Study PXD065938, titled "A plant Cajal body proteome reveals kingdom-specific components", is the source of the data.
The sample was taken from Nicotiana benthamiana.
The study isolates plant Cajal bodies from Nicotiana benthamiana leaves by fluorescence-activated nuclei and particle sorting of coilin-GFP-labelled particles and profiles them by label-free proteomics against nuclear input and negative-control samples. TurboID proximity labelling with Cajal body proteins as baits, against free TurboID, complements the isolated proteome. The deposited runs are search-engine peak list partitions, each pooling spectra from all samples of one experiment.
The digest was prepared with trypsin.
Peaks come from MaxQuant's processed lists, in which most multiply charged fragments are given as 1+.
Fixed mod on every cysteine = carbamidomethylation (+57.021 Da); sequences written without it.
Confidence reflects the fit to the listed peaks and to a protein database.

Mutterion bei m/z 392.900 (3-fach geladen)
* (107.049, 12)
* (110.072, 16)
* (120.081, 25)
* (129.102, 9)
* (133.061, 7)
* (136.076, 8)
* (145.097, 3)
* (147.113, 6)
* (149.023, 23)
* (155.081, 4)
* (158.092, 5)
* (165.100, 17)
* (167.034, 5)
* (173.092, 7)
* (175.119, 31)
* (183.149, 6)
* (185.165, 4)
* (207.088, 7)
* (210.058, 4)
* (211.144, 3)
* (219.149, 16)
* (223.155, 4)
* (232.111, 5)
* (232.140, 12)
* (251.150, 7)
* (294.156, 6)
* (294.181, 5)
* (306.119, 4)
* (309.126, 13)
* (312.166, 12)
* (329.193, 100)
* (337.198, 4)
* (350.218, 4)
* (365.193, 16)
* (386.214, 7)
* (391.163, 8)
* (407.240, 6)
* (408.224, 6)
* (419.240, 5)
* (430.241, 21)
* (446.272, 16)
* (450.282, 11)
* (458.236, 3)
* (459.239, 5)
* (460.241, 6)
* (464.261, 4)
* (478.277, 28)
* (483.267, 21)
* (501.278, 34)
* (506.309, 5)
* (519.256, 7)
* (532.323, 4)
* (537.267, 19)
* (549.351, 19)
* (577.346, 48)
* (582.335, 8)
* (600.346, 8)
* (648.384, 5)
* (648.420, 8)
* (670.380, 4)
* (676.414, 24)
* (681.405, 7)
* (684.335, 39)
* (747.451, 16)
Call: AGVHIVVATPGR
Match confidence: secure, 99%
Modified residues: none; Chemical formula: C52H89N17O14; Calculated mass: 1175.6775 Da; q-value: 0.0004; Order not shown by the fragments: A1-H4
Fragment ions:
110.072 imm. H
145.097 internal-AT-CO
155.081 internal-PG
158.092 y1-NH3
165.100 y3++
173.092 internal-AT
175.119 y1
223.155 internal-HI-CO
232.140 y2
251.150 internal-HI
294.156 internal-GVH
312.166 y3-NH3
329.193 y3
337.198 a4
350.218 internal-VHI
365.193 b4
407.240 internal-GVHI
430.241 y4
450.282 a5
478.277 b5
483.267 y5-H2O
501.278 y5
549.351 a6
577.346 b6
582.335 y6-H2O
600.346 y6
648.420 a7
676.414 b7
681.405 y7-H2O
747.451 b8